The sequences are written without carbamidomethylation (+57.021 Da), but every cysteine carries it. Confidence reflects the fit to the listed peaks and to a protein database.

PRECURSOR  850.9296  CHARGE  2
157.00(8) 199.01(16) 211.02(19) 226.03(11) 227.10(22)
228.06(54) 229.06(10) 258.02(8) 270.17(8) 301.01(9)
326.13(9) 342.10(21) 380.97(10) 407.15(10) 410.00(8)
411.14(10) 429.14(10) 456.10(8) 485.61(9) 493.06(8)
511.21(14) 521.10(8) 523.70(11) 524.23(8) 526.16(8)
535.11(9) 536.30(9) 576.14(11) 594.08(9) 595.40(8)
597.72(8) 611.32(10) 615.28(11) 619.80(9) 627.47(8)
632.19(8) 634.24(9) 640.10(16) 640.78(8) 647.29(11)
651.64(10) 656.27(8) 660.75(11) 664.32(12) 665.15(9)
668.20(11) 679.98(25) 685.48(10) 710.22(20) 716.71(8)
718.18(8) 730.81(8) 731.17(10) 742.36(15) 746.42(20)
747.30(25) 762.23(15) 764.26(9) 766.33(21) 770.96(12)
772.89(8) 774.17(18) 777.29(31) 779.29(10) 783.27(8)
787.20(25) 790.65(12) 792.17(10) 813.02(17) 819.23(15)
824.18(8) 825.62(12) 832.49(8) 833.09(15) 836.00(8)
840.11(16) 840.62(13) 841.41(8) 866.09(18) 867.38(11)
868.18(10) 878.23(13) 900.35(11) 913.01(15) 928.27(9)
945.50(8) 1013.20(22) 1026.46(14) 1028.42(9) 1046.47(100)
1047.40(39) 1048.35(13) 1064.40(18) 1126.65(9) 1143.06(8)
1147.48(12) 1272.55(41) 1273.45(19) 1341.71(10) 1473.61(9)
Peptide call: VQNSPEPGDIQEFIK (confidence 0.99)
PTMs: none
Molecular formula: C75H117N19O26
Calculated monoisotopic mass: 1699.8417 Da
Error: +1.7 ppm
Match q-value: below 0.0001
Precursor neutral mass: 1699.845 Da
Peaks accounted for: 211.02: b2-NH3+, 228.06: b2+, 342.10: b3+, 407.15: y3+, 411.14: b4-H2O+, 429.14: b4+, 523.70: y9++, 526.16: b5+, 647.29: y5-NH3+, 664.32: y5+, 777.29: y6+, 1046.47: y9+, 1047.40: y9+ M+1, 1147.48: b11-H2O+, 1272.55: y11+, 1273.45: y11+ M+1, 1473.61: y13+

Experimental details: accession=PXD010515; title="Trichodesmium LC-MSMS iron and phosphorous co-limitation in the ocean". Species of origin: Trichodesmium erythraeum IMS101. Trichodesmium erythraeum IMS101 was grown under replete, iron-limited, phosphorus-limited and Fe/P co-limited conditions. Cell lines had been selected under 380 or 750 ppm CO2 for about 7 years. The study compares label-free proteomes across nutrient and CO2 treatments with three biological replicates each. Sample details: strain: IMS101. Peptides were produced with trypsin as the protease. The instrument was Orbitrap Fusion. Fragment masses are of low resolution, good to about 0.5 m/z.